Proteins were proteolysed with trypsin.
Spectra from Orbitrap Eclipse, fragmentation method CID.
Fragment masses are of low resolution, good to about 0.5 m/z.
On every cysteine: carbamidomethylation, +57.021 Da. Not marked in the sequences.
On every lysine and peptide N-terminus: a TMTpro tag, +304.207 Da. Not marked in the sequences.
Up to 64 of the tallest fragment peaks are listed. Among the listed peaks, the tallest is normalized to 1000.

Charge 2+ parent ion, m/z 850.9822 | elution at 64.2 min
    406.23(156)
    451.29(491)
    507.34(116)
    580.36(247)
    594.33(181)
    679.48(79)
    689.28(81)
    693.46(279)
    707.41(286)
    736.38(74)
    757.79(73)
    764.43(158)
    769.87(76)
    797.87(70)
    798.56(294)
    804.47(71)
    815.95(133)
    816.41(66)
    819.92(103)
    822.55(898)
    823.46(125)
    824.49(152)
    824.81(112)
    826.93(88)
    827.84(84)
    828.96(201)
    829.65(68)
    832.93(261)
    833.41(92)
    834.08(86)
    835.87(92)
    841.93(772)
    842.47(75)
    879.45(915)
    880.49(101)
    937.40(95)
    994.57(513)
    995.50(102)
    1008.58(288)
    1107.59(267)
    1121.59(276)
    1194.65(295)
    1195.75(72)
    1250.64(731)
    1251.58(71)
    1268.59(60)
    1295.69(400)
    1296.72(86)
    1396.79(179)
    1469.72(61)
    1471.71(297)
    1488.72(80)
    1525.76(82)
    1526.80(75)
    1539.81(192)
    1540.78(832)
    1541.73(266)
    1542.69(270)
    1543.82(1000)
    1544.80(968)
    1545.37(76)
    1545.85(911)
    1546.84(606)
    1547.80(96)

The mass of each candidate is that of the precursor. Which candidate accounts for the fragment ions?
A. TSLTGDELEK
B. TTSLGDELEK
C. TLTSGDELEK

The peptide is TTSLGDELEK (B). Matched b and y ion counts: 14 for A, 18 for B and 14 for C.

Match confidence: 99%
Assigned peaks: 879.45 is b6, 822.55 is y4, 841.93 is p-H2O 2+, 1250.64 is b9, 994.57 is y6, 451.29 is y1, 1295.69 is y9, 1194.65 is y8, 1008.58 is b7, 707.41 is b4, 693.46 is y3, 1121.59 is b8, 1107.59 is y7, 580.36 is y2, 594.33 is b3, 764.43 is b5, 406.23 is b1, 823.46 is y4 iso1, 507.34 is b2, 995.50 is y6 iso1, 880.49 is b6 iso1, 937.40 is y5, 1296.72 is y9 iso1, 679.48 is a4, 736.38 is a5, 1195.75 is y8 iso1, 804.47 is y4-H2O, 1251.58 is b9 iso1